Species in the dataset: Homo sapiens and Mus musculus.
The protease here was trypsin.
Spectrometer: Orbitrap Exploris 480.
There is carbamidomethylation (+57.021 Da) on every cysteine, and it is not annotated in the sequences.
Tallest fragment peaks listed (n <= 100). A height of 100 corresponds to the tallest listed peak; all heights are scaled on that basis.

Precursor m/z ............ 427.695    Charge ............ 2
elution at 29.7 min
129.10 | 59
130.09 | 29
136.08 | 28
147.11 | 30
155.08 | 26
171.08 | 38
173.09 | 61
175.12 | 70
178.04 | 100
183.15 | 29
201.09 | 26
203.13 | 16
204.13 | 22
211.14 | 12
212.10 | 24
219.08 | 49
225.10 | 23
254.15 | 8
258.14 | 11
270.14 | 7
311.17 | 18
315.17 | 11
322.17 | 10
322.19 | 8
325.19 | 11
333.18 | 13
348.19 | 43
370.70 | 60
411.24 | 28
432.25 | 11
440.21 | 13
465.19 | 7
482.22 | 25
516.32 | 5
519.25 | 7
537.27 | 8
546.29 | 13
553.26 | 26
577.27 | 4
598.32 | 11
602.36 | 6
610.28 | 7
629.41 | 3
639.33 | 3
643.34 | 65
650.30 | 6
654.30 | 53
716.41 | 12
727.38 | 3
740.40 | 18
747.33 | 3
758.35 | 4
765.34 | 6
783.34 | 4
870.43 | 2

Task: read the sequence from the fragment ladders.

The precursor appears at m/z 427.695 with charge 2+; its neutral mass is 853.375 Da.

Series: y; read from: C-terminus; start: water plus a proton (19.018):
y1 175.12: +156.10 = R
y2 322.19: +147.07 = F
y3 482.22: +160.03 = C(+57.02)
y4 553.26: +71.04 = A
y5 654.30: +101.04 = T
y6 783.34: +129.04 = E
From the final y ion to the full peptide (MH+): 71.04 = A

Record: peptide AETACFR, matched; mass 853.375 Da, calculated.

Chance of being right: 99%
Matched peaks: y1 175.12; y2 322.19; y3 482.22; y4 553.26; y5 654.30; y6 783.34; b2 201.09; y3-NH3 465.19; y6-H2O 765.34; a2 173.09